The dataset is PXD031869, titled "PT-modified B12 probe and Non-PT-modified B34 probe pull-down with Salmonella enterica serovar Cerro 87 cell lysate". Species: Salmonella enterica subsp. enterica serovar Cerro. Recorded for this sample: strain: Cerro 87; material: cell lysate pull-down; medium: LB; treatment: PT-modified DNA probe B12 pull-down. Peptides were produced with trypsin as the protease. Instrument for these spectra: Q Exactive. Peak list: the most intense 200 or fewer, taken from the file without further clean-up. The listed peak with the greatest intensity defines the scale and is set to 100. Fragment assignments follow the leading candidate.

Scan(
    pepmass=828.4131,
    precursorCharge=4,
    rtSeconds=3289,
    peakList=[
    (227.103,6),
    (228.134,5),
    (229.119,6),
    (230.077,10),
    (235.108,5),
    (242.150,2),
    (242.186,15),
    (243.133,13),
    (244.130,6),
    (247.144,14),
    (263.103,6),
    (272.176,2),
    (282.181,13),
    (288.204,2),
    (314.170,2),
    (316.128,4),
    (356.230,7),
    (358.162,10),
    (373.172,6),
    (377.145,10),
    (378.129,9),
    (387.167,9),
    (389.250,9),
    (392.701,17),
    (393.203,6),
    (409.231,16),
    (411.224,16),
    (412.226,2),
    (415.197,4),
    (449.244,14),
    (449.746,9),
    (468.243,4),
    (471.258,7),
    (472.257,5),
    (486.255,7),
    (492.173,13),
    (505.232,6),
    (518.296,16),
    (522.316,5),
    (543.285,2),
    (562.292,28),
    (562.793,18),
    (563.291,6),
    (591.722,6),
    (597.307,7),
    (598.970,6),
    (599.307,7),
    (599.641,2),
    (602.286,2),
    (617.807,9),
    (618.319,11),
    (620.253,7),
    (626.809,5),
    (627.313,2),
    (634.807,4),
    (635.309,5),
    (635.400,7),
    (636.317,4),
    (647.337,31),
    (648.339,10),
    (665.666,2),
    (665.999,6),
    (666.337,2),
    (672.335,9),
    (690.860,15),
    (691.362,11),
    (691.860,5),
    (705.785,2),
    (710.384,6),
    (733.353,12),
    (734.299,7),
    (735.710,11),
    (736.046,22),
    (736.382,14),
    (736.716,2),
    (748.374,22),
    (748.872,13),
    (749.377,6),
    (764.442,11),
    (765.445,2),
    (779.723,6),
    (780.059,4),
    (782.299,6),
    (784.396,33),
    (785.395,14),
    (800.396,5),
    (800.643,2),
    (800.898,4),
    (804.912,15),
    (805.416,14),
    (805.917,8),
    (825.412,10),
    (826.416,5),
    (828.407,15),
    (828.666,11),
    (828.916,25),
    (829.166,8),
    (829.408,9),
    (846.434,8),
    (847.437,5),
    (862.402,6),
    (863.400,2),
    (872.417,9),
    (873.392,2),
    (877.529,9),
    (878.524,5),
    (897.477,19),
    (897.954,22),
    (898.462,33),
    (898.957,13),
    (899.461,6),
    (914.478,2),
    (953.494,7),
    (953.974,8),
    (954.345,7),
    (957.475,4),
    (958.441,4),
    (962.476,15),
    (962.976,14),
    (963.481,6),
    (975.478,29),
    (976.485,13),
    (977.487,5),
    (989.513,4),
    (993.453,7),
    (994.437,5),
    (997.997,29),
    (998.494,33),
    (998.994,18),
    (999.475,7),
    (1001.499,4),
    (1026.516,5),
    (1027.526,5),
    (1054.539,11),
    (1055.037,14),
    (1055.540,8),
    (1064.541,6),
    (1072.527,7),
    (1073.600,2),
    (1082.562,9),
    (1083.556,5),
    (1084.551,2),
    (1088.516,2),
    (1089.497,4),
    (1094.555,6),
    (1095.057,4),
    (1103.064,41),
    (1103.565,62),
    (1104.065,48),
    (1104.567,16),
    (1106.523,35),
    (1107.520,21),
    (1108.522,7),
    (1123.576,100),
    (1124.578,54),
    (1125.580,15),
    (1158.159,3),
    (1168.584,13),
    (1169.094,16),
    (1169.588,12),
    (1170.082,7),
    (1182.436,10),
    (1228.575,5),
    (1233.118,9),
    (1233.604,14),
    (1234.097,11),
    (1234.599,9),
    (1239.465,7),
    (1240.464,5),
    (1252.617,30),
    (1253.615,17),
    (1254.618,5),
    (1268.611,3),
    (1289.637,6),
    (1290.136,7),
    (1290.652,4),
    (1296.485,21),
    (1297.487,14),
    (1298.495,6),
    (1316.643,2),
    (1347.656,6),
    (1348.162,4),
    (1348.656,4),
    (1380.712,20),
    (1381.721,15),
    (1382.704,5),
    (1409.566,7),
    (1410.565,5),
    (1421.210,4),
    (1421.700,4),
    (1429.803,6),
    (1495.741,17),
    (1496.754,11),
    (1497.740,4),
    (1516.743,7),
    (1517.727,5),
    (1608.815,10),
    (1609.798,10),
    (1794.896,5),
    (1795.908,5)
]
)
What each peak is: y2 +LR (288.204); y3 +T (389.250); y4 +E (518.296); y5 +E (647.337); y6 +H (784.396); y6++ (392.701); y7 +L (897.477); y7++ (449.244); y8 +E (1026.516); y9 +P (1123.576); y9++ (562.292); y10 +E (1252.617); y10++ (626.809); y11 +K (1380.712); y11++ (690.860); y12 +D (1495.741); y12++ (748.374); y13 +L (1608.815); y13++ (804.912); y14 +W (1794.896); y14++ (897.954); y14+++ (598.970); y15++ +E (962.476); y16++ +A (997.997); y16+++ (665.666); y17++ +I (1054.539); y18++ +P (1103.064); y18+++ (735.710); y19++ +M (1168.584); y20++ +E (1233.118); y21++ +L (1289.637); b2 +LK (242.186); b3 +N (356.230); b4 +D (471.258); b5 +F (618.319); b6 +D (733.353); b7 +L (846.434); b8 +E (975.478); b9 +M (1106.523); b10++ +P (602.286); b11 +I (1316.643); b13 +AE (1516.743); y10-H2O++ (617.807); y15-NH3++ (953.974); b8-H2O (957.475); b9-H2O (1088.516); b9-NH3 (1089.497); internal EP (227.103); internal DL (229.119); internal ND (230.077); internal DF-CO (235.108); internal LE (243.133); internal DK (244.130); internal DF (263.103); internal PIA (282.181); internal IAE (314.170); internal EW (316.128); internal DLE (358.162); internal DKE (373.172); internal NDF (377.145); internal DFD (378.129); internal AEW (387.167); internal PIAE (411.224); internal WLD (415.197); internal LDKE (486.255); internal NDFD (492.173); internal FDLE (505.232); internal PIAEW (597.307); internal PIAEWL (710.384); y6++ 13C (393.203); internal PIAE 13C (412.226); y7++ 13C (449.746); b4 13C (472.257); y9++ 13C (562.793); y9++ 13C2 (563.291); y14+++ 13C (599.307); y14+++ 13C2 (599.641); y10++ 13C (627.313); y5 13C (648.339); y16+++ 13C (665.999); y16+++ 13C2 (666.337); y11++ 13C (691.362); y11++ 13C2 (691.860); y18+++ 13C (736.046); y18+++ 13C2 (736.382); y18+++ 13C3 (736.716); y12++ 13C (748.872); y12++ 13C2 (749.377); y6 13C (785.395); y13++ 13C (805.416); y13++ 13C2 (805.917); b7 13C (847.437); y14++ 13C (898.462); y14++ 13C2 (898.957); y14++ 13C3 (899.461); y15++ 13C (962.976); y15++ 13C2 (963.481); b8 13C (976.485); b8 13C2 (977.487); y16++ 13C (998.494); y16++ 13C2 (998.994); y8 13C (1027.526); y17++ 13C (1055.037); y17++ 13C2 (1055.540); y18++ 13C (1103.565); y18++ 13C2 (1104.065); y18++ 13C3 (1104.567); b9 13C (1107.520); b9 13C2 (1108.522); y9 13C (1124.578); y9 13C2 (1125.580); y19++ 13C (1169.094); y19++ 13C2 (1169.588); y19++ 13C3 (1170.082); y10 13C (1253.615); y10 13C2 (1254.618); y21++ 13C (1290.136); y11 13C (1381.721); y12 13C (1496.754); y14 13C (1795.908)
Best hit: LKNDFDLEMPIAEWLDKEPELHEETLR (99%)
Mods: none; Elemental formula: C148H228N36O48S; Theoretical neutral mass: 3309.6227 Da; Mass error: +0.2 ppm; Cleavages seen: 24 of 26; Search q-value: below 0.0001; Observed mass: 3309.623 Da